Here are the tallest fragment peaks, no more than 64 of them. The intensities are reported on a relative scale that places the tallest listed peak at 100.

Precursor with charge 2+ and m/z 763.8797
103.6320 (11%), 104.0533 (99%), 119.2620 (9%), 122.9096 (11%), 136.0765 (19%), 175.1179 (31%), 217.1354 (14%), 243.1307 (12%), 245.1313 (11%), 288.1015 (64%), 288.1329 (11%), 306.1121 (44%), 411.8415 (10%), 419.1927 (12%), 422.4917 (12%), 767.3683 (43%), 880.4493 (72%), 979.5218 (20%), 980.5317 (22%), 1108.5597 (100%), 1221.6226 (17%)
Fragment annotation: 175.1179 -> y1, 767.3683 -> y6, 880.4493 -> y7, 979.5218 -> y8, 1108.5597 -> y9, 306.1121 -> b3, 419.1927 -> b4, 288.1015 -> b3-H2O, 217.1354 -> internal MI-CO, 243.1307 -> internal IE, 245.1313 -> internal MI, 104.0533 -> imm(M), 136.0765 -> imm(Y), 980.5317 -> y8 13C
Candidates, best first:
1) SSMIEVLNSDYIR, 99%
Elemental formula: C65H107N17O23S
Calculated monoisotopic mass: 1525.7446 Da
Share of listed intensity explained: 87%
Source protein: Oligopeptide transport system permease protein OppB (oppB, P24138)
Position in protein: 193-205
Taxon: Bacillus subtilis
Observed mass: 1525.745 Da
Stretches of unproven order: S1-M3, N8-I12

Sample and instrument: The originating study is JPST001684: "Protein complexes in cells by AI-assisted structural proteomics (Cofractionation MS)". Material from Bacillus subtilis subsp. subtilis str. 168 was analysed. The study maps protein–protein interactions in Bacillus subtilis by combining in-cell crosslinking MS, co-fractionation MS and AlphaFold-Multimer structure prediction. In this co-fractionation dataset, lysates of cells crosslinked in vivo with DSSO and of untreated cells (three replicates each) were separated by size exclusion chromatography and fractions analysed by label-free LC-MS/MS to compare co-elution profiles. Conditions of this sample: strain: 168. For digestion, trypsin was used. MS instrument: Q Exactive.